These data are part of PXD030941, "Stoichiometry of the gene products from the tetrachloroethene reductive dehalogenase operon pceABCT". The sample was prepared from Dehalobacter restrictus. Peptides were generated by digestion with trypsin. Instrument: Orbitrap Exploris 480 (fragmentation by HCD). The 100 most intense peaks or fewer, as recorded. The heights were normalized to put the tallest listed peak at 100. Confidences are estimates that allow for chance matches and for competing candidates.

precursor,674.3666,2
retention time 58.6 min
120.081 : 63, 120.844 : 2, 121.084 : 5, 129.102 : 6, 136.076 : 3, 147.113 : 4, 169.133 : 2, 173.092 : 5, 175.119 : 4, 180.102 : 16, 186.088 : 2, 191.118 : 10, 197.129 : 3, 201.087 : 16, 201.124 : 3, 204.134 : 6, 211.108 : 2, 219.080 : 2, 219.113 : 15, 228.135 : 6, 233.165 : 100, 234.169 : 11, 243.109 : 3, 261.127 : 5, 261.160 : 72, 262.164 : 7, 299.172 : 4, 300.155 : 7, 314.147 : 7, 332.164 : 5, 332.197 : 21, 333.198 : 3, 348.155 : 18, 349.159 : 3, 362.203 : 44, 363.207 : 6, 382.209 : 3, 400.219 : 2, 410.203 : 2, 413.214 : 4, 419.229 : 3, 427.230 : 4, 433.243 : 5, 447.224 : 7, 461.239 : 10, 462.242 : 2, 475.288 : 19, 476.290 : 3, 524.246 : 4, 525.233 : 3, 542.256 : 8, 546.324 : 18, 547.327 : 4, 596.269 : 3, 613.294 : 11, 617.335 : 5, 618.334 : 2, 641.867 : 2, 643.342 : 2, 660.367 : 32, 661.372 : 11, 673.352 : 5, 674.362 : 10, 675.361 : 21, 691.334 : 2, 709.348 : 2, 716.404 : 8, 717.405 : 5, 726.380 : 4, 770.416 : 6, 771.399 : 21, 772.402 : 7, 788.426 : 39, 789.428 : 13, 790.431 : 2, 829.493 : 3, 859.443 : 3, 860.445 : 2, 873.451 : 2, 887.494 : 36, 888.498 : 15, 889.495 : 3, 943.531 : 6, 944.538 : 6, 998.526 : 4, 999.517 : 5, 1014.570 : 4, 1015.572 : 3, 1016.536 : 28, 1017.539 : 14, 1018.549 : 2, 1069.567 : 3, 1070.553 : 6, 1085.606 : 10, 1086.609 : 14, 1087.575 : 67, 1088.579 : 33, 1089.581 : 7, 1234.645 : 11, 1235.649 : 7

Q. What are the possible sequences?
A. IFAEVQNAITGGK (confidence 0.99)

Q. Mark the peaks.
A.
- a2, 233.17
- b2, 261.16
- b10, 1087.58
- immonium F, 120.08
- y4, 362.20
- y8, 788.43
- y9, 887.49
- b10 isotope, 1088.58
- y7, 660.37
- y10, 1016.54
- b3, 332.20
- y8-NH3, 771.40
- y5, 475.29
- int FAE, 348.16
- y6, 546.32
- int AE, 201.09
- y9 isotope, 888.50
- int FA, 219.11
- y10 isotope, 1017.54
- y8 isotope, 789.43
- y12, 1234.65
- y7 isotope, 661.37
- a2 isotope, 234.17
- b4, 461.24
- p++, 674.36
- int FA-CO, 191.12
- y12 isotope, 1235.65
- y8-NH3 isotope, 772.40
- b2 isotope, 262.16
- int AEV, 300.16
- b10 2nd isotope, 1089.58
- int FAEV, 447.22
- int QNA, 314.15
- y2, 204.13
- y1-H2O, 129.10
- y8-H2O, 770.42
- y4 isotope, 363.21
- int VQ, 228.14
- b10-NH3, 1070.55
- a4, 433.24
- immonium F isotope, 121.08
- y10-NH3, 999.52
- int AE-CO, 173.09
- int VQNA, 413.21
- y1, 147.11
- int NAI, 299.17
- y6 isotope, 547.33
- int QNAI, 427.23
- y10-H2O, 998.53
- b10-H2O, 1069.57
- y5 isotope, 476.29
- y9 2nd isotope, 889.50
- int FAE isotope, 349.16
- b3 isotope, 333.20
- int QN, 243.11
- int NA, 186.09
- y10 2nd isotope, 1018.55
- b4 isotope, 462.24
- y7-NH3, 643.34
- y8 2nd isotope, 790.43
- b8, 873.45
- int NAIT, 400.22
Probably co-isolated: IM(+15.99)AANLVNNLTR (2+), giving y1 175.12, b2 261.13, b3 332.16, y5 617.34, y6 716.40, y7 829.49, y8 943.53, y9 1014.57, y10 1085.61